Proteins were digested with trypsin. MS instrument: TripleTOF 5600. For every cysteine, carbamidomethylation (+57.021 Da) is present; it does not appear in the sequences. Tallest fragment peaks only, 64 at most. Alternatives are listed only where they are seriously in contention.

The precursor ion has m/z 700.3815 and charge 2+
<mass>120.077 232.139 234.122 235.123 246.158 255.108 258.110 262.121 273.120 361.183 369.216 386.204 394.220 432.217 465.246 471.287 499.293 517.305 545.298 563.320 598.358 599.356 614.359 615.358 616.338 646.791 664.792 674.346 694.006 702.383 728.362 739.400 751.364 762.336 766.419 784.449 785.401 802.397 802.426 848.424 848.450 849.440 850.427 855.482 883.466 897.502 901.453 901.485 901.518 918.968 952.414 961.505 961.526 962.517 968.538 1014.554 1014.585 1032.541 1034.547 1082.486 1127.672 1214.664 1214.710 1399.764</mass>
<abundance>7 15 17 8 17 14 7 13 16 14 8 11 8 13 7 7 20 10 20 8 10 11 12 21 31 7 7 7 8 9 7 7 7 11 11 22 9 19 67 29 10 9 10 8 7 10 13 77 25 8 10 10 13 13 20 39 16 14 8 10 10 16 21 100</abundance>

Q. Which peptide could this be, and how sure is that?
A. GQSLIVWAIAEGR
Conf.: 90%

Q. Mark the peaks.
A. y2 (232.139) | b3-H2O (255.108) | internal AEG (258.110) | b3 (273.120) | y3 (361.183) | b4 (386.204) | y4 (432.217) | b5 (499.293) | y5 (545.298) | b6 (598.358) | y6 (616.338) | b7-H2O (766.419) | b7 (784.449) | y7-NH3 (785.401) | y7 (802.426) | b8 (855.482) | y8-H2O (883.466) | y8 (901.485) | b9 (968.538) | y9 (1014.585) | y10 (1127.672) | y11 (1214.710)

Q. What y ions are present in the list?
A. y2, y3, y4, y5, y6, y7, y8, y9, y10 and y11.

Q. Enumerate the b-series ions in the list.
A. b3, b4, b5, b6, b7, b8 and b9.

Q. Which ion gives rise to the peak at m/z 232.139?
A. The ion at m/z 232.139 is y2, corresponding to the last 2 residues (GR), charge 1+.

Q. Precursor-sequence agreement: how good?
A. The calculated m/z is 700.3883, so the error is -9.6 ppm.